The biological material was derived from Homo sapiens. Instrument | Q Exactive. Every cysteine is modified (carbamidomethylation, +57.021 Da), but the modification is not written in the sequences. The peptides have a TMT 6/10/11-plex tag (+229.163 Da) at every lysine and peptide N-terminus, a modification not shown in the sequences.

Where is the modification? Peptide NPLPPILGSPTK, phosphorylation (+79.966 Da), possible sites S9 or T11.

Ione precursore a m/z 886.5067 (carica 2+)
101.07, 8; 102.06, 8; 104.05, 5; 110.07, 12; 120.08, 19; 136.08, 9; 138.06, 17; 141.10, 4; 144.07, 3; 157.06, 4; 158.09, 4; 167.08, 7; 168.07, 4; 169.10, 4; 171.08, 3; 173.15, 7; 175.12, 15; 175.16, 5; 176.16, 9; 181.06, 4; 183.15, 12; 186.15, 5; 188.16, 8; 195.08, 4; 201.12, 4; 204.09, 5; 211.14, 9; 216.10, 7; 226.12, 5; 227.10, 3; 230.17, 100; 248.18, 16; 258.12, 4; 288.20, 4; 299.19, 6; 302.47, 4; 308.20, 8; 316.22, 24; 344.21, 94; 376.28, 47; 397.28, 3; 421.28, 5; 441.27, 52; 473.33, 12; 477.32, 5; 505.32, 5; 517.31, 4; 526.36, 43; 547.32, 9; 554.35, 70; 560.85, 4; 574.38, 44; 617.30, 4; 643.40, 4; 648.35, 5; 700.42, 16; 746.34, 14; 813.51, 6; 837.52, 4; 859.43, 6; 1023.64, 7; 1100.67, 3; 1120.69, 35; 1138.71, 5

The site is S9: NPLPPILGS[Phospho]PTK. Evidence: y(2)+ at 477.32 and y(3)+ at 574.38. Fits S9. Does not fit T11.

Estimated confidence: 99%
Marked peaks: internal-PL-CO = 183.15 | internal-PL = 211.14 | intact tag = 230.17 | internal-PLP = 308.20 | a(1)+ = 316.22 | b(1)+ = 344.21 | y(1)+ = 376.28 | internal-LPPI = 421.28 | b(2)+ = 441.27 | y(2)+ = 477.32 | a(3)+ = 526.36 | b(3)+ = 554.35 | y(9)-H3PO4++ = 560.85 | y(3)+ = 574.38 | y(4)-H3PO4+ = 643.40 | y(5)-H3PO4+ = 700.42 | y(6)-H3PO4+ = 813.51 | precursor-H3PO4++ = 837.52 | y(8)-H3PO4+ = 1023.64 | b(9)-H3PO4+ = 1100.67 | y(9)-H3PO4+ = 1120.69